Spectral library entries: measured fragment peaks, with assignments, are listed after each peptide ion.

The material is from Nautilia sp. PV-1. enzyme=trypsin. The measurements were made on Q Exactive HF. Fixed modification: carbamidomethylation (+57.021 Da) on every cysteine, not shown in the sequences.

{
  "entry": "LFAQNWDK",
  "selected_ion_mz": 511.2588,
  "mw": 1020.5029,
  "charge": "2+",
  "data": [[101.071, 23, "immonium Q"], [120.081, 1000, "immonium F"], [129.102, 58, "y1-H2O"], [130.065, 16], [130.086, 67, "y1-NH3"], [136.076, 17], [147.113, 94, "y1"], [159.092, 56, "immonium W"], [175.119, 19], [183.076, 17], [191.118, 64, "internal-FA-CO"], [197.128, 18], [200.103, 159, "internal-AQ"], [214.312, 175], [219.112, 20, "internal-FA"], [225.097, 17], [226.082, 15], [226.118, 14], [233.165, 838, "a2"], [243.108, 52, "internal-QN"], [261.159, 230, "b2"], [262.140, 171, "y2"], [273.134, 86, "internal-NW-CO"], [285.087, 12], [301.129, 88, "internal-NW"], [302.113, 18, "internal-WD"], [314.146, 165, "internal-AQN"], [347.172, 21, "internal-FAQ"], [392.563, 13], [399.129, 13], [408.873, 14], [416.155, 56, "internal-NWD"], [429.186, 14, "internal-QNW"], [448.218, 199, "y3"], [455.205, 19], [472.230, 59], [500.222, 54, "internal-AQNW"], [517.236, 14], [526.202, 14], [544.214, 14, "internal-QNWD"], [545.235, 82, "y4-NH3"], [562.261, 285, "y4"], [598.223, 45], [607.069, 15], [615.252, 43], [619.299, 18], [630.265, 13], [655.283, 14], [672.309, 44, "y5-H2O"], [673.294, 151, "y5-NH3"], [675.735, 13], [690.320, 109, "y5"], [726.319, 64], [744.330, 15, "y6-NH3"], [745.292, 15], [761.357, 874, "y6"], [891.401, 18, "y7-NH3"], [908.425, 284, "y7"]]
}
How sure: secure, 99%

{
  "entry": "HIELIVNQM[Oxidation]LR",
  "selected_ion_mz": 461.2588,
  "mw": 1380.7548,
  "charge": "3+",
  "data": [[110.071, 347, "immonium H"], [120.081, 280], [129.102, 226], [130.086, 49], [136.075, 166], [147.112, 64], [167.054, 41], [173.128, 77], [175.119, 156, "y1"], [185.165, 206], [201.122, 63], [214.419, 180], [214.432, 401], [216.134, 43], [223.154, 341, "a2"], [233.128, 287], [251.150, 457, "b2"], [261.123, 152], [288.202, 90, "y2"], [303.352, 66], [356.217, 50, "internal-IEL"], [359.028, 480], [362.182, 206, "b3-H2O"], [364.233, 76], [371.239, 60, "y3-CH4SO"], [380.192, 376, "b3"], [408.502, 43], [429.087, 275], [435.238, 75, "y3"], [443.815, 53], [465.280, 182, "a4"], [493.276, 1000, "b4"], [499.297, 209, "y4-CH4SO"], [560.313, 86], [563.297, 156, "y4"], [573.279, 55], [578.362, 173, "a5"], [596.315, 117], [606.359, 518, "b5"], [613.341, 696, "y5-CH4SO"], [624.308, 77], [659.382, 57], [660.319, 67], [660.384, 211], [677.337, 424, "y5"], [688.305, 145], [695.383, 73], [712.409, 154, "y6-CH4SO"], [776.406, 162, "y6"], [961.533, 224]]
}
How sure: secure, 99%

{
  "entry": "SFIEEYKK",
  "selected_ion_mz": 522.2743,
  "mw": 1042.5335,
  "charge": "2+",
  "data": [[120.081, 114, "immonium F"], [129.102, 221, "y1-H2O"], [130.086, 41, "y1-NH3"], [136.075, 65, "immonium Y"], [144.080, 18], [147.113, 73, "y1"], [162.091, 41], [175.119, 22], [207.112, 1000, "a2"], [215.138, 48, "internal-IE-CO"], [215.683, 48], [233.164, 53], [235.107, 252, "b2"], [243.133, 68, "internal-IE"], [257.197, 26, "y2-H2O"], [259.091, 43, "internal-EE"], [265.117, 10], [275.207, 89, "y2"], [292.165, 126, "internal-YK"], [299.061, 18], [300.062, 26], [301.059, 11], [302.059, 11], [372.176, 101, "internal-IEE"], [405.223, 49, "y6^2"], [422.155, 29, "internal-EEY"], [438.271, 113, "y3"], [478.757, 27, "y7^2"], [507.245, 20], [535.240, 26, "internal-IEEY"], [549.301, 32, "y4-H2O"], [567.312, 106, "y4"], [678.343, 86, "y5-H2O"], [696.354, 299, "y5"], [791.428, 23, "y6-H2O"], [809.438, 404, "y6"]]
}
How sure: secure, 99%

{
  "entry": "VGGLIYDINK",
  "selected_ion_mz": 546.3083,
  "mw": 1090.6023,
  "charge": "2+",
  "data": [[110.071, 105], [112.112, 84], [114.431, 78], [120.081, 265], [129.102, 553, "a2"], [130.086, 79, "y1-NH3"], [136.076, 167, "immonium Y"], [143.118, 174], [147.113, 287, "y1"], [157.097, 330, "b2"], [163.704, 80], [169.097, 81], [175.118, 250], [183.149, 287], [197.129, 84], [200.138, 139, "internal-IN-CO"], [211.143, 109], [214.118, 531, "b3"], [214.225, 342], [214.238, 1000], [228.134, 99, "internal-IN"], [244.129, 119, "y2-NH3"], [261.155, 490, "y2"], [279.096, 86, "internal-YD"], [299.207, 658, "a4"], [303.327, 255], [304.163, 116], [313.224, 90], [327.203, 109, "b4"], [334.138, 92], [341.219, 91, "internal-GGLI"], [374.239, 321, "y3"], [392.182, 432, "internal-IYD"], [409.154, 90], [445.995, 84], [489.268, 400, "y4"], [652.327, 590, "y5"], [765.413, 430, "y6"], [807.429, 104], [880.487, 120], [992.535, 478, "y9"]]
}
How sure: secure, 99%